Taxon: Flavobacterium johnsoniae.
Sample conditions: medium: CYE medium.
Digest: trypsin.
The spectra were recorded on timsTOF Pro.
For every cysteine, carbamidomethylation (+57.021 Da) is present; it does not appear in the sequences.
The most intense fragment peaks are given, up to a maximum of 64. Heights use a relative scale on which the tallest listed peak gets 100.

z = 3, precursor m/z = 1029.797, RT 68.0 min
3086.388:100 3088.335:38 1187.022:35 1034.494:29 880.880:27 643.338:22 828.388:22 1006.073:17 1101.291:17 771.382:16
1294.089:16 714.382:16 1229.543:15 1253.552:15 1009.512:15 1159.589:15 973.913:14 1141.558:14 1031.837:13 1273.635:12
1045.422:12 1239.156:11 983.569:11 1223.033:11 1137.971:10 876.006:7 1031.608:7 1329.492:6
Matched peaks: 643.34 -> y6+, 714.38 -> y7+, 1141.56 -> y11+, 771.38 -> y15++, 1294.09 -> y25++, 880.88 -> b16++, 973.91 -> b18++, 1137.97 -> b21++, 1223.03 -> b23++, 1034.49 -> y20-NH3++, 1045.42 -> b19-NH3++
Rank 1: GCPWKDSDGDSLLDN[Deamidated]VDACPAVAGPVENK
Posterior probability: 65%
Close rivals: none of these (prob. 35%)
Precursor neutral mass: 3086.369 Da